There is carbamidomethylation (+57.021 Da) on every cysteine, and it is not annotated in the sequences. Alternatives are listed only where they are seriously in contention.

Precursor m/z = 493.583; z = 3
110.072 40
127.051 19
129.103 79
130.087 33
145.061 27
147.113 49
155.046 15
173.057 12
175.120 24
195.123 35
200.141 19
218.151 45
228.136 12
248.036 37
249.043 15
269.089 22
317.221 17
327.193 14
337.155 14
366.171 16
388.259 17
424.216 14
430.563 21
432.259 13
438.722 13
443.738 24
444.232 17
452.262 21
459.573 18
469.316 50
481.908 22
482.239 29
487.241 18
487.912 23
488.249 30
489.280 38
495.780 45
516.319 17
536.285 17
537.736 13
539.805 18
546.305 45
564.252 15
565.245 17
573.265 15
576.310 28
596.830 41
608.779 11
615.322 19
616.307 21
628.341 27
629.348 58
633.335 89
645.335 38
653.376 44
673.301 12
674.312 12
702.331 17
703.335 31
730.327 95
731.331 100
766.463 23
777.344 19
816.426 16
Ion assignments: 110.07 -> imm(H), 129.10 -> y1-H2O, 130.09 -> y1-NH3, 145.06 -> a2, 147.11 -> y1, 155.05 -> b2-H2O, 173.06 -> b2, 200.14 -> y2-H2O, 218.15 -> y2, 269.09 -> b3-H2O, 317.22 -> y3, 327.19 -> y6 2+, 388.26 -> y4, 452.26 -> y8 2+, 487.91 -> prec-NH3 3+, 488.25 -> prec-NH3 3+ isotope, 495.78 -> y9 2+, 516.32 -> y5, 537.74 -> b10-NH3 2+, 546.31 -> y10 2+, 596.83 -> y11 2+, 645.34 -> y12-NH3 2+, 653.38 -> y6, 766.46 -> y7
Leading candidate: [Formyl]-GSNTTSHLHQAVAK (prob. 55%) or GS[Formyl]NTTSHLHQAVAK (prob. 30%)
Positional isomers that this scan does not fully resolve.
Organism: Homo sapiens

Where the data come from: The origin of the sample is Homo sapiens. Anti-HA immunoprecipitation from HA-EZH2-transfected RPMI8226 cells; SDS-PAGE, Coomassie-stained bands excised, reduced/alkylated, trypsin digested; nano-LC-MS/MS on LTQ Orbitrap with 1100 HPLC. Recorded for this sample: strain: RPMI8226; material: myeloma cell line immunoprecipitate; genotype: transfected with HA-EZH2 plasmid; treatment: anti-HA immunoprecipitation (bait HA-EZH2); extract: anti-HA immunoprecipitate, SDS-PAGE gel band, trypsin digest. The peptides result from digestion with trypsin. MS2 spectra: HCD, acquired on LTQ Orbitrap.